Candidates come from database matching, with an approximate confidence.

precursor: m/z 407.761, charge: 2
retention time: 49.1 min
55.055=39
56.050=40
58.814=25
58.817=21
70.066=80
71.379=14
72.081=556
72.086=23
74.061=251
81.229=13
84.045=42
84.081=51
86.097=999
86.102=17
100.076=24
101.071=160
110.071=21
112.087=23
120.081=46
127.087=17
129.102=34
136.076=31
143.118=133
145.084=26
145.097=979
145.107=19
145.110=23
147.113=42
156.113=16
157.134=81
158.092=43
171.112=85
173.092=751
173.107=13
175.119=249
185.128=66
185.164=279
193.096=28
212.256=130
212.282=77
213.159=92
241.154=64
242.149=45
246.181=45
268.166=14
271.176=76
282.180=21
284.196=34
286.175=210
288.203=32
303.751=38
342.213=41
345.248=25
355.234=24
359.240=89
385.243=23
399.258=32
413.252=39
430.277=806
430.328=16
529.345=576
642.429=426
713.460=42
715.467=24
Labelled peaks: {"imm V": 72.08, "a1": 74.06, "imm L/I": 86.10, "imm R-NH3": 112.09, "internal VA-CO": 143.12, "a2": 145.10, "internal AL-CO": 157.13, "y1-NH3": 158.09, "internal VA": 171.11, "b2": 173.09, "y1": 175.12, "internal AL": 185.13, "internal LV-CO": 185.16, "internal LV": 213.16, "internal VAA": 242.15, "b3-H2O": 268.17, "y2-NH3": 271.18, "internal ALV": 284.20, "b3": 286.18, "y2": 288.20, "y3-NH3": 342.21, "internal ALVA": 355.23, "y3": 359.24, "b4": 385.24, "y4-NH3": 413.25, "y4": 430.28, "y5": 529.35, "y6": 642.43, "y7": 713.46}
Ranking:
  TALVAALR, probability 99%
PTMs: none; Share of listed intensity explained: 84%; Measured neutral mass: 813.507 Da; Order taken from the database: none

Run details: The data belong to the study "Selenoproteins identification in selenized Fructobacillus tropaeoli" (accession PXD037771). organism=Fructobacillus tropaeoli. Protein digestion was performed with trypsin. Peptides were fragmented with HCD and the spectra were recorded on Q Exactive HF.